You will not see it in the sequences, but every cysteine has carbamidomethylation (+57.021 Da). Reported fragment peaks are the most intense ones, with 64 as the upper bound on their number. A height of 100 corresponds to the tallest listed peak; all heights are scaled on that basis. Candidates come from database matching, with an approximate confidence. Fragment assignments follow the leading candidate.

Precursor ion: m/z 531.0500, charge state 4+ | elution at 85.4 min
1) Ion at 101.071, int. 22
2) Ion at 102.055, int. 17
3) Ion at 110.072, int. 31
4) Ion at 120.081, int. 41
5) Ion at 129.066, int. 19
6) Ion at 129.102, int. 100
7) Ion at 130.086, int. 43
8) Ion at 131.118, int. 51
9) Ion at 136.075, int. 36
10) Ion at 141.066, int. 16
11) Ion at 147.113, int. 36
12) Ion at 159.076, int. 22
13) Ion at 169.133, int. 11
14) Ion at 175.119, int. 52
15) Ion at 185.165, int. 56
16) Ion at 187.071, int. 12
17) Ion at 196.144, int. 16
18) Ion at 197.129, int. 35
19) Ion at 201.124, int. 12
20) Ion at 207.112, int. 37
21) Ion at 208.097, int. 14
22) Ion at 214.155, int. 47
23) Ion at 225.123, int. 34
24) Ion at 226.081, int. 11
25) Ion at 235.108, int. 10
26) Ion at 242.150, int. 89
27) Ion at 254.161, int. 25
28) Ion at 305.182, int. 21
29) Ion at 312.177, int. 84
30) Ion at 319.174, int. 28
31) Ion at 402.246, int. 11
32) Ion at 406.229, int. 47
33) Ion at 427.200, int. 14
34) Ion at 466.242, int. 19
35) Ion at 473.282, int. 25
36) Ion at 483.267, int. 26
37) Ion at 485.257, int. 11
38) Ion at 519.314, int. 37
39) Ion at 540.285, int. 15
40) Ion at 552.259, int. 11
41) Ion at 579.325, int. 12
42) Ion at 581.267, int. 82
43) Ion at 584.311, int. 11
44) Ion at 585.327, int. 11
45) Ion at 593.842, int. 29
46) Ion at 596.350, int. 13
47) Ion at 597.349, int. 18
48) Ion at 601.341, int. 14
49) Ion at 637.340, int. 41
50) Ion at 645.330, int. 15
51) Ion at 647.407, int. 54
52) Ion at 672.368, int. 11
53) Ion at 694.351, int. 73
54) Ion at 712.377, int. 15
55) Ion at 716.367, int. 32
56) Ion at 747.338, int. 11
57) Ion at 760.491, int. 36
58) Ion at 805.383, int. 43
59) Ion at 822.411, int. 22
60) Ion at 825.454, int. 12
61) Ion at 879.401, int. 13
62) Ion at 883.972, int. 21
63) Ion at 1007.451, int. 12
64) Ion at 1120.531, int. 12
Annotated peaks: {"147.113": "y1 +K", "305.182": "y3 +GT", "406.229": "y4 +T", "519.314": "y5 +I", "647.407": "y6 +K", "760.491": "y7 +I", "593.842": "y11 2+", "883.972": "y16 2+", "242.150": "b2 +IQ", "129.102": "y1-H2O", "130.086": "y1-NH3", "585.327": "y11-NH3 2+", "225.123": "b2-NH3", "214.155": "a2", "466.242": "internal-PRPD", "581.267": "internal-PRPDD", "101.071": "Q immonium"}
Best candidate: IQIPRPDDPSNQIKITGTK
Certainty: high
Mods: none
Monoisotopic mass: 2120.1590 Da
Precursor error: +5.6 ppm
Cleavages seen: 9 of 18
Source protein: Vigilin (HDLBP, Q00341)
Location: 184-202
Protein's organism: Homo sapiens
Observed mass: 2120.171 Da

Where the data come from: The specimen is from Homo sapiens. Recorded for this sample: material: fibroblast cells; treatment: interleukin 1-beta; extract: nuclear protein fraction; method: data-dependent LC-MS/MS, Q Exactive, label-free. The enzyme used for digestion was trypsin. Note that fragmentation was by HCD.